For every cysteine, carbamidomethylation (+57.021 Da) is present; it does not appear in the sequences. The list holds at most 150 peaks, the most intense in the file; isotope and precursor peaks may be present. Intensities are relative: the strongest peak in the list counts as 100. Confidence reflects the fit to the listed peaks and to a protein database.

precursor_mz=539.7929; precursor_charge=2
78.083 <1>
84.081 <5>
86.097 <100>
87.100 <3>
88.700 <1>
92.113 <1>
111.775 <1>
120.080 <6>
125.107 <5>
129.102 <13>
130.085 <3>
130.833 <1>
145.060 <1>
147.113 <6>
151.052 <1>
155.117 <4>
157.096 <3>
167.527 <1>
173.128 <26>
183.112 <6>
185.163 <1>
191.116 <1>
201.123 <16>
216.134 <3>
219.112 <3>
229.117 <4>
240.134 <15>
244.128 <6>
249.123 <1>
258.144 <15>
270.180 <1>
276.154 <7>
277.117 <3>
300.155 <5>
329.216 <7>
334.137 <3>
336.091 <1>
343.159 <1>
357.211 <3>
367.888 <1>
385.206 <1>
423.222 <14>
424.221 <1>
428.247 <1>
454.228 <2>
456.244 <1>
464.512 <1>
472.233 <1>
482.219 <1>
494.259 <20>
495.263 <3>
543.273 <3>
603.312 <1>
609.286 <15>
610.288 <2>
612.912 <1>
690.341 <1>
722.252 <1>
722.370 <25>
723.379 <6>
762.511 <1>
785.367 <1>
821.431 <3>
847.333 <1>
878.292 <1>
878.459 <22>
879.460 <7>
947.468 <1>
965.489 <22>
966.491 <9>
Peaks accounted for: {"147.113": "y1 +K", "276.154": "y2 +E", "423.222": "y3 +F", "494.259": "y4 +A", "609.286": "y5 +D", "722.370": "y6 +L", "821.431": "y7 +V", "878.459": "y8 +G", "965.489": "y9 +S", "201.123": "b2 +LS", "258.144": "b3 +G", "357.211": "b4 +V", "129.102": "y1-H2O", "130.085": "y1-NH3", "183.112": "b2-H2O", "240.134": "b3-H2O", "173.128": "a2", "329.216": "a4", "145.060": "int. SG", "157.096": "int. GV", "191.116": "int. AF-CO", "219.112": "int. AF", "229.117": "int. LD", "244.128": "int. SGV", "249.123": "int. FE-CO", "270.180": "int. GVL", "277.117": "int. FE", "300.155": "int. LDA", "334.137": "int. DAF", "385.206": "int. GVLD", "84.081": "Imm-K-NH3", "86.097": "Imm-L/I", "120.080": "Imm-F", "87.100": "Imm-L/I iso1", "424.221": "y3 iso1", "495.263": "y4 iso1", "610.288": "y5 iso1", "723.379": "y6 iso1", "879.460": "y8 iso1", "966.491": "y9 iso1"}
Best hit: LSGVLDAFEK
Est. probability: 0.99
Monoisotopic mass: 1077.5706 Da; Precursor mass error: +0.6 ppm; Matched intensity: 91%; Bond coverage: 9 of 9; Protein match: Oligomycin sensitivity conferral protein (MEDL_12134, A0A8S3QNZ0); Location: 117-126; Species: Mytilus edulis; Observed mass: 1077.571 Da

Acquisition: Sampled organism(s): Mytilus edulis. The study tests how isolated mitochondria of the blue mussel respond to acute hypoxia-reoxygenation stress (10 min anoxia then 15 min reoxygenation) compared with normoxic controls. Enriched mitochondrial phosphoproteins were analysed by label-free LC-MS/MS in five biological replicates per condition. The sample: material: digestive gland mitochondria; extract: phosphoprotein enrichment; treatment: normoxic control. Proteins were digested with trypsin. Measurements were performed with Q Exactive as the instrument.